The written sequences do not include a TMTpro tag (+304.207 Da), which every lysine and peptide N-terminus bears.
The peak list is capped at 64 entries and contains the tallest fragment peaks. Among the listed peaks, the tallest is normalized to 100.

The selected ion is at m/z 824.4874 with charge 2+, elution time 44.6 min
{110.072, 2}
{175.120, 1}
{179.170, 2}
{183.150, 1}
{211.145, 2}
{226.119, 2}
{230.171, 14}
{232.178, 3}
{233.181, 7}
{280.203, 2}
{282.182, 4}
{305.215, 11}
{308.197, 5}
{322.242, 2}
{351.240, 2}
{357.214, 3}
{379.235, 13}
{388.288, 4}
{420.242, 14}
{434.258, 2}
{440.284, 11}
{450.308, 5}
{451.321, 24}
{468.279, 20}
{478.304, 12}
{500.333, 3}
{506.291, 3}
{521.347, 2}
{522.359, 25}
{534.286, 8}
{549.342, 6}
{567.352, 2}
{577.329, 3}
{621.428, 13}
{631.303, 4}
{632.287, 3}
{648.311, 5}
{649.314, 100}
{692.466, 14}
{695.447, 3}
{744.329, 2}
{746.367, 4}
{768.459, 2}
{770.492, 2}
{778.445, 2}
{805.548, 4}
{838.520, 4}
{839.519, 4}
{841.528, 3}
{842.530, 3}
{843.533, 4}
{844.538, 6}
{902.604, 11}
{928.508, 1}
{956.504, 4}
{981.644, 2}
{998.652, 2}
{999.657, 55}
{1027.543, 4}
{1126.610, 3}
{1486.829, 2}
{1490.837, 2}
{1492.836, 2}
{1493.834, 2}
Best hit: DNDPPIAVAK
How sure: 0.99
Modifications: only the fixed ones; Bond coverage: 9 of 9; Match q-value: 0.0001; Protein match: Protein disulfide-isomerase A4 (Pdia4, P08003); Position in protein: 103-112; Neutral mass: 1646.960 Da
Identified fragments: b3 649.314, y7 999.657, y2 522.359, y1 451.321, b1 420.242, y4 692.466, y3 621.428, int. PPIA 379.235, int. PPIAV 478.304, y6 902.604, tag ion 305.215, b2 534.286, int. PPIAVA 549.342, int. PPI 308.197, b7 1027.543, y5 805.548, int. PIA 282.182, b3-H2O 631.303, b6 956.504, b4 746.367, y7++ 500.333, b8 1126.610, b3-NH3 632.287, a2 506.291, int. PI 211.145, int. PI-CO 183.150, a6 928.508

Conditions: Taxonomy: Mus musculus. Conditions of this sample: run type: fraction series; material: liver; fraction: 31. Proteolysis was carried out with trypsin. The instrument in this experiment was Orbitrap Exploris 480; ions were fragmented by HCD.